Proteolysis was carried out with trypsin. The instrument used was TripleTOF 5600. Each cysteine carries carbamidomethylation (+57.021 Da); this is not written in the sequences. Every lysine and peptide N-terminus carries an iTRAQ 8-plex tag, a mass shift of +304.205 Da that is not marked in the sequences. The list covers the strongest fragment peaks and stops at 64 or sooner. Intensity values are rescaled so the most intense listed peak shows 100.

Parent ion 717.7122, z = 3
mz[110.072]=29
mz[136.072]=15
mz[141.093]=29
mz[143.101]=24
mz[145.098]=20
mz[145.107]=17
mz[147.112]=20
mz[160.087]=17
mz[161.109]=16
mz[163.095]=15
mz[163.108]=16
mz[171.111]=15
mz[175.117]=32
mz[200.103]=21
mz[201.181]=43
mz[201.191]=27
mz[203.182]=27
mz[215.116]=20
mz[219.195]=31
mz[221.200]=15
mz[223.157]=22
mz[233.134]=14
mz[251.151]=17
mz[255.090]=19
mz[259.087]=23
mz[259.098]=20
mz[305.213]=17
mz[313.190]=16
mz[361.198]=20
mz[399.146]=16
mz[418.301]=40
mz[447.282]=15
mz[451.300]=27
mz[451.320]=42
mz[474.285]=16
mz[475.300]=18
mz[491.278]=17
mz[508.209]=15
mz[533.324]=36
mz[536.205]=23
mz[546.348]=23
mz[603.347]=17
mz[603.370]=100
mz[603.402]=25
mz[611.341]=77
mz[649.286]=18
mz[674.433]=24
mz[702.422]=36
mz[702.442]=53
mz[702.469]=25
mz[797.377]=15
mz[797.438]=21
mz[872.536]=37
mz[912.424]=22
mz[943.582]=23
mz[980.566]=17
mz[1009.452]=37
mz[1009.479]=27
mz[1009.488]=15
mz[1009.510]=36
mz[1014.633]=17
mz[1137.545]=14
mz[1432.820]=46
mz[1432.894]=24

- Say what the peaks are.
  m/z 175.117: y1+ +R
m/z 361.198: y2+ +W
m/z 474.285: y3+ +I
m/z 611.341: y4+ +H
m/z 912.424: y7+ +DAD
m/z 1009.488: y8+ +P
m/z 1137.545: y9+ +Q
m/z 418.301: b1+ +L
m/z 546.348: b3+ +GA
m/z 603.370: b4+ +G
m/z 702.442: b5+ +V
m/z 872.536: b7+ +LG
m/z 943.582: b8+ +A
m/z 1014.633: b9+ +A
m/z 200.103: int GAA
m/z 536.205: int PDADH
m/z 110.072: immonium H
m/z 305.213: cleaved tag

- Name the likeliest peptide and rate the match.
  LGAGVLGAAQPDADHIWR (prob. 99%)